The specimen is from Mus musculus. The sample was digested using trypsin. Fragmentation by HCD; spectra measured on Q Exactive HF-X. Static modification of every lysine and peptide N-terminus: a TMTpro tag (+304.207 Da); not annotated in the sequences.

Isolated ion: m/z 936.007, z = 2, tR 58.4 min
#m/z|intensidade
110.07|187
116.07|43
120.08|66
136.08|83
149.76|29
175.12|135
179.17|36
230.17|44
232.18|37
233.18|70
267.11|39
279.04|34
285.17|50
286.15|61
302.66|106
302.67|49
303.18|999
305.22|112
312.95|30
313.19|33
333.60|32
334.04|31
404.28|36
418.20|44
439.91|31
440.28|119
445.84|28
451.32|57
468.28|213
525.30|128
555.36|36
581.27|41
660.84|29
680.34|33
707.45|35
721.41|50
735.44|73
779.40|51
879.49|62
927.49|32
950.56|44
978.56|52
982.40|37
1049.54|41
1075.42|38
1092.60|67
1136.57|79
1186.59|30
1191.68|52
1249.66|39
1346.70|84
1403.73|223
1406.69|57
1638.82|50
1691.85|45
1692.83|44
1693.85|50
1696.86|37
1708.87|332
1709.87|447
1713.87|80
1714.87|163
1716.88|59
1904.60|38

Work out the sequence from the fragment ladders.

Precursor m/z 936.007 at 2+ works out to 1869.999 Da neutral mass.

From the C-terminus, the y series, with water plus one proton (19.018) as its origin:
y1 175.12: +156.10 = R
y2 303.18: +128.06 = Q
y3 418.20: +115.02 = D
y4 581.27: +163.07 = Y
y5 680.34: +99.07 = V
y6 779.40: +99.06 = V
y? 1049.54: +270.14 = a gap consistent with N + R
y? 1136.57: +87.03 = S
y? 1249.66: +113.09 = L/I
y? 1346.70: +97.04 = P
y? 1403.73: +57.03 = G
Last y -> MH+ (whole peptide): 467.28 = Y with the terminal +304.21

b series read N-terminus first; origin at a proton (1.007):
b1 468.28: +467.27 = Y with the terminal +304.21
b2 525.30: +57.02 = G
b4 735.44: +210.14 = a gap consistent with L/I + P
b6 879.49: +144.05 = a gap consistent with G + S
b7 978.56: +99.07 = V
b8 1092.60: +114.04 = N
b9 1191.68: +99.08 = V

Between the cleavages of b 879.49 and y 1049.54, by the precursor mass: 57.02 = G

The peptide that matches is YGPLSGVNVVYDQR, with a calculated mass of 1869.991 Da. Note that the steps do not separate L from I.

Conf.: 99%
Annotation: 303.18 is y2, 1403.73 is y13, 468.28 is b1, 175.12 is y1, 525.30 is b2, 440.28 is a1, 305.22 is tag ion, 1346.70 is y12, 136.08 is imm(Y), 1136.57 is y10, 735.44 is b4, 1092.60 is b8, 879.49 is b6, 286.15 is y2-NH3, 978.56 is b7, 1191.68 is b9, 779.40 is y6, 285.17 is y2-H2O, 418.20 is y3, 950.56 is a7, 1049.54 is y9, 581.27 is y4, 1249.66 is y11, 707.45 is a4, 313.19 is int(VNV), 680.34 is y5, 927.49 is precursor-NH3++